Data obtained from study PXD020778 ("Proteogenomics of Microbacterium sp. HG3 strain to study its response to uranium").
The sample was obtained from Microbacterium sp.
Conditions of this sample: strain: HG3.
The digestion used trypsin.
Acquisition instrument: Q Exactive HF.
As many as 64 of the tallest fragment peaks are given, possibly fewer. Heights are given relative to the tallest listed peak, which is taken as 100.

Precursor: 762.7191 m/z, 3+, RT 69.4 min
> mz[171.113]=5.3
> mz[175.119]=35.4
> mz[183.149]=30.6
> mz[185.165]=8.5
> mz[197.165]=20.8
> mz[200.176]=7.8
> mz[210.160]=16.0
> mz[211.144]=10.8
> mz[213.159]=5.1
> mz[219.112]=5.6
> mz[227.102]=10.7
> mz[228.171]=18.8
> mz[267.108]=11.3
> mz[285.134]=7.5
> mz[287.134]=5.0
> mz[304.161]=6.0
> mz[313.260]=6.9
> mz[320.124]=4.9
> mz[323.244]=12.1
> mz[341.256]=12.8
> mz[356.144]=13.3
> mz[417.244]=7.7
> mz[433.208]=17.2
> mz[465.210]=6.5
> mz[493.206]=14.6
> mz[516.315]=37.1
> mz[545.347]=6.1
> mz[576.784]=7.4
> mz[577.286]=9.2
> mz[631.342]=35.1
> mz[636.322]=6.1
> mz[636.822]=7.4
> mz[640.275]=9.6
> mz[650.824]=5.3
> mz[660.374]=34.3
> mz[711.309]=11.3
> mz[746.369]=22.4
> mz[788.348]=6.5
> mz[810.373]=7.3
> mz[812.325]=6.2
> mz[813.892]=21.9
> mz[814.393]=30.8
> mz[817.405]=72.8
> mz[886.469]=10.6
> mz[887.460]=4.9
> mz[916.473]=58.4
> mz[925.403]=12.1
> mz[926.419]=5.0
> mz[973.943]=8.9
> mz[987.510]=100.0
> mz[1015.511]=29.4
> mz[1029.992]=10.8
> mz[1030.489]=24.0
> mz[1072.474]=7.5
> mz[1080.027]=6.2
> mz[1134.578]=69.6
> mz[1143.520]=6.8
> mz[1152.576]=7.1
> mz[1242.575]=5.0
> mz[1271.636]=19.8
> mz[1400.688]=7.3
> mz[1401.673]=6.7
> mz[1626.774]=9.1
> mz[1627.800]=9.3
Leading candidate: KVLGFDPEEHFAVADDVIER
Estimated confidence: very strong
Theoretical neutral mass: 2285.1328 Da | Intensity explained: 85% | Precursor neutral mass: 2285.135 Da
Marked peaks: internal LG 171.113; y1 175.119; internal VL-CO 185.165; a2 200.176; b2-H2O 210.160; b2-NH3 211.144; internal VL 213.159; internal FA 219.112; internal PE 227.102; b2 228.171; internal EH 267.108; internal HF 285.134; y2-NH3 287.134; y2 304.161; a3 313.260; internal GFD 320.124; b3-H2O 323.244; b3 341.256; internal PEE 356.144; y3 417.244; internal LGFD 433.208; internal PEEH 493.206; y4 516.315; b5 545.347; b10^2+ 576.784; b10^2+ isotope 577.286; y5 631.342; y11^2+ 636.322; y11^2+ isotope 636.822; internal PEEHF 640.275; b6 660.374; internal PEEHFA 711.309; y6 746.369; y14^2+ 813.892; y14^2+ isotope 814.393; y7 817.405; b8 886.469; y8 916.473; y9 987.510; b9 1015.511; y18^2+ 1029.992; y18^2+ isotope 1030.489; y10 1134.578; b10 1152.576; y11 1271.636; y12 1400.688; y14 1626.774